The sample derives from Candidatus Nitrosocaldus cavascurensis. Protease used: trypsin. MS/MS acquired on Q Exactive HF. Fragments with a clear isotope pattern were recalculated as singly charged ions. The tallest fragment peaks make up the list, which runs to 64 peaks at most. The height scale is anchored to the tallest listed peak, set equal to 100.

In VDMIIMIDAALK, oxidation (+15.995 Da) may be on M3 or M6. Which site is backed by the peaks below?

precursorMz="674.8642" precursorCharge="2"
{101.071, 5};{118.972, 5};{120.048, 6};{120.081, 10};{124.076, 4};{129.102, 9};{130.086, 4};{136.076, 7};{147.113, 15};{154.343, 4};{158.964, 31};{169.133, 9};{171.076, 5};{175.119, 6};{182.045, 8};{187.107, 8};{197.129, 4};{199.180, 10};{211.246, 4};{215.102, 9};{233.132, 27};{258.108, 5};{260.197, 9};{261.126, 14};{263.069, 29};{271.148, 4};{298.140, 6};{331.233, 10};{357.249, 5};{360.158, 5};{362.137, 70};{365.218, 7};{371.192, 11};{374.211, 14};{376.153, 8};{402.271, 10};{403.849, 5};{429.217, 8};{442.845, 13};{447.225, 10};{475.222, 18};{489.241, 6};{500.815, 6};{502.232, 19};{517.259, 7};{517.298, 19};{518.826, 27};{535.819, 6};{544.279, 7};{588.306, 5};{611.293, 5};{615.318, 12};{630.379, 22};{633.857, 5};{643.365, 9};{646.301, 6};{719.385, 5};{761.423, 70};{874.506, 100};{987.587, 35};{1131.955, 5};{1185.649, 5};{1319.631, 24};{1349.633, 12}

M3 is the site: VDM[+15.9949]IIMIDAALK. Fits M3, not M6: b3 at 362.137, y7 at 761.423 and y8 at 874.506.

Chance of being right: 99%
Peak annotations: 874.506 (y8), 761.423 (y7), 362.137 (b3), 987.587 (y9), 263.069 (internal DM[+15.9949]), 233.132 (internal M[+15.9949]I-CO), 630.379 (y6), 517.298 (y5), 475.222 (b4), 147.113 (y1), 374.211 (internal M[+15.9949]II), 261.126 (internal M[+15.9949]I), 371.192 (internal IDAA), 331.233 (y3), 447.225 (a4), 402.271 (y4), 129.102 (y1-H2O), 215.102 (b2), 260.197 (y2), 376.153 (internal DM[+15.9949]I), 187.107 (a2), 489.241 (internal DM[+15.9949]II), 298.140 (b3-CH4SO), 360.158 (internal MID), 588.306 (b5), 258.108 (internal DAA), 1185.649 (y11-CH4SO), 130.086 (y1-NH3)